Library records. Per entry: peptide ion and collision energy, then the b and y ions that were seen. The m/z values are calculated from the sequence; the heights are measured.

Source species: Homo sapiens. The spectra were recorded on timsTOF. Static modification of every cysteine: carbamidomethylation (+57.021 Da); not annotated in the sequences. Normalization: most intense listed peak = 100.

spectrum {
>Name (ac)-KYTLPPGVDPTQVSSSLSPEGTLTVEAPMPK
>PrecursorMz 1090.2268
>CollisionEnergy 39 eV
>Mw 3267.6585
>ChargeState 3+
#1 [685.355,100%] "y13++"
#2 [672.339,77%] "y6"
#3 [915.961,77%] "y18++"
#4 [543.797,65%] "y10++"
#5 [728.871,62%] "y14++"
#6 [548.308,60%] "b4"
#7 [1142.571,58%] "b22++"
#8 [472.259,54%] "y4"
#9 [719.882,50%] "b13++"
#10 [950.489,46%] "b18++"
#11 [435.224,45%] "b3"
#12 [763.398,44%] "b14++"
#13 [828.929,43%] "y16++"
#14 [850.430,42%] "b16++"
#15 [1186.089,34%] "y23++"
#16 [1013.530,34%] "b9"
#17 [670.348,34%] "b12++"
#18 [1029.525,33%] "y20++"
#19 [1199.113,29%] "b23++"
#20 [785.413,29%] "y15++"
#21 [244.166,28%] "y2"
#22 [1312.660,28%] "y26++"
#23 [1399.211,28%] "b27++"
#24 [1264.133,26%] "y25++"
#25 [985.539,25%] "y9"
#26 [1339.689,25%] "b12"
#27 [872.445,24%] "y17++"
#28 [1128.575,23%] "y22++"
#29 [906.973,23%] "b17++"
#30 [1143.608,23%] "y11"
#31 [543.296,21%] "y5"
#32 [1417.728,21%] "y28++"
#33 [1369.703,21%] "y13"
#34 [1361.186,18%] "y27++"
#35 [1438.758,18%] "b13"
#36 [1456.735,18%] "y14"
#37 [1272.650,17%] "y12"
#38 [645.361,17%] "b5"
#39 [1092.047,17%] "b21++"
#40 [1363.692,15%] "b26++"
#41 [872.455,15%] "y8"
#42 [1249.637,15%] "b24++"
#43 [1063.536,14%] "b20++"
#44 [1656.851,14%] "y16"
#45 [898.503,14%] "b8"
#46 [1513.257,14%] "b29++"
#47 [1110.583,13%] "b10"
#48 [771.407,13%] "y7"
#49 [1086.586,13%] "y10"
}

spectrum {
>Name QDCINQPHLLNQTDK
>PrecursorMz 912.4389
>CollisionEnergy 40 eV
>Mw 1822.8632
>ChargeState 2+
#1 [968.516,100%] "y8"
#2 [605.289,96%] "y5"
#3 [831.457,62%] "y7"
#4 [631.250,59%] "b5"
#5 [759.309,44%] "b6"
#6 [404.123,43%] "b3"
#7 [718.373,35%] "y6"
#8 [1106.505,35%] "b9"
#9 [1193.627,30%] "y10"
#10 [1065.569,28%] "y9"
#11 [1219.589,24%] "b10"
}

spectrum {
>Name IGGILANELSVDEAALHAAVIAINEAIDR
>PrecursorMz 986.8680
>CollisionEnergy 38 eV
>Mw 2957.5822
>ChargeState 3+
#1 [1096.089,100%] "y21++"
#2 [788.944,92%] "y15++"
#3 [228.134,87%] "b3"
#4 [454.302,83%] "b5"
#5 [888.984,77%] "y17++"
#6 [901.474,76%] "y8"
#7 [1039.547,76%] "y20++"
#8 [341.218,72%] "b4"
#9 [1065.084,71%] "b22++"
#10 [973.023,63%] "b20++"
#11 [1217.632,59%] "y23++"
#12 [1160.611,53%] "y22++"
#13 [946.497,51%] "y18++"
#14 [768.425,50%] "b8"
#15 [525.340,49%] "b6"
#16 [1423.256,49%] "y28++"
#17 [968.541,47%] "b10"
#18 [830.437,41%] "y7"
#19 [717.353,40%] "y6"
#20 [1121.626,39%] "b23++"
#21 [451.241,37%] "y8++"
#22 [1029.565,37%] "b21++"
#23 [1253.151,35%] "y24++"
#24 [696.883,34%] "y13++"
#25 [1309.693,34%] "y25++"
#26 [753.425,31%] "y14++"
#27 [881.509,27%] "b9"
#28 [628.354,25%] "y12++"
#29 [1255.700,24%] "y12"
#30 [639.382,23%] "b7"
#31 [996.031,21%] "y19++"
#32 [1113.626,20%] "y10"
}

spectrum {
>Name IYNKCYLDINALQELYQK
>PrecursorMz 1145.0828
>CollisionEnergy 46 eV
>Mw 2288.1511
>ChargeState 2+
#1 [808.420,100%] "y6"
#2 [955.471,71%] "b7"
#3 [1481.746,45%] "b12"
#4 [921.504,40%] "y7"
#5 [1183.582,33%] "b9"
}

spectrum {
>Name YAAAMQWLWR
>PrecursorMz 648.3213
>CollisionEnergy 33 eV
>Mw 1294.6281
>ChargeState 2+
#1 [377.182,100%] "b4"
#2 [235.108,81%] "b2"
#3 [474.282,79%] "y3"
#4 [919.461,78%] "y6"
#5 [508.222,60%] "b5"
#6 [1061.535,60%] "y8"
#7 [788.420,59%] "y5"
#8 [660.362,50%] "y4"
#9 [361.198,44%] "y2"
#10 [990.498,43%] "y7"
#11 [1132.572,34%] "y9"
}

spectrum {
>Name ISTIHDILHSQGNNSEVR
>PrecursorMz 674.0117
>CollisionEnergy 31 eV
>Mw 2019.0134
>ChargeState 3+
#1 [552.314,100%] "b5"
#2 [564.263,81%] "y10++"
#3 [515.788,69%] "b9++"
#4 [677.347,60%] "y12++"
#5 [910.456,51%] "y16++"
#6 [780.425,37%] "b7"
#7 [734.861,34%] "y13++"
#8 [893.509,34%] "b8"
#9 [775.369,32%] "y7"
#10 [873.924,30%] "b16++"
#11 [803.390,28%] "y14++"
#12 [623.333,27%] "b11++"
#13 [903.428,27%] "y8"
#14 [953.972,23%] "y17++"
#15 [990.460,20%] "y9"
#16 [1353.687,19%] "y12"
#17 [1030.568,16%] "b9"
}

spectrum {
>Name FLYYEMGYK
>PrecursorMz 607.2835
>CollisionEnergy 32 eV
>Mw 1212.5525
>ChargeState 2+
#1 [261.160,100%] "b2"
#2 [627.281,100%] "y5"
#3 [310.176,89%] "y2"
#4 [367.198,82%] "y3"
#5 [498.238,80%] "y4"
#6 [1067.454,77%] "b8"
#7 [424.223,68%] "b3"
#8 [953.407,51%] "y7"
#9 [790.344,47%] "y6"
#10 [1066.491,45%] "y8"
}

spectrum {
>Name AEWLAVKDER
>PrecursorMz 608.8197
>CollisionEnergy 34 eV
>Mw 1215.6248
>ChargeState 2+
#1 [304.162,100%] "y2"
#2 [717.389,88%] "y6"
#3 [571.287,86%] "b5"
#4 [830.473,82%] "y7"
#5 [646.352,74%] "y5"
#6 [500.250,68%] "b4"
#7 [387.166,65%] "b3"
#8 [670.356,58%] "b6"
#9 [419.188,55%] "y3"
#10 [913.478,45%] "b8"
#11 [547.283,39%] "y4"
#12 [1016.552,38%] "y8"
#13 [1042.520,31%] "b9"
}

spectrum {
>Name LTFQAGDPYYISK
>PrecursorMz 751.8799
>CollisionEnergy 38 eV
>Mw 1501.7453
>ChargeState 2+
#1 [942.457,100%] "y8"
#2 [561.303,82%] "b5"
#3 [1013.494,72%] "y9"
#4 [490.266,70%] "b4"
#5 [510.292,54%] "y4"
#6 [770.408,43%] "y6"
#7 [1141.552,35%] "y10"
#8 [733.352,30%] "b7"
}

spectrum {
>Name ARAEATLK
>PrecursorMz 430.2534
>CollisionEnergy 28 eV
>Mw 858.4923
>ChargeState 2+
#1 [600.310,100%] "b6"
#2 [713.394,77%] "b7"
#3 [361.245,61%] "y3"
#4 [632.361,57%] "y6"
#5 [428.225,47%] "b4"
#6 [432.282,39%] "y4"
#7 [260.197,28%] "y2"
#8 [499.262,28%] "b5"
}

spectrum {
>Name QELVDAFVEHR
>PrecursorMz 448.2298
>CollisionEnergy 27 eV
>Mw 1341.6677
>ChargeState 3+
#1 [543.291,100%] "y9++"
#2 [687.357,96%] "y5"
#3 [540.289,63%] "y4"
#4 [441.220,57%] "y3"
#5 [607.812,53%] "y10++"
#6 [486.749,42%] "y8++"
#7 [1085.574,42%] "y9"
#8 [470.261,34%] "b4"
#9 [437.214,28%] "y7++"
#10 [972.490,28%] "y8"
#11 [312.178,20%] "y2"
#12 [873.421,20%] "y7"
#13 [758.394,19%] "y6"
}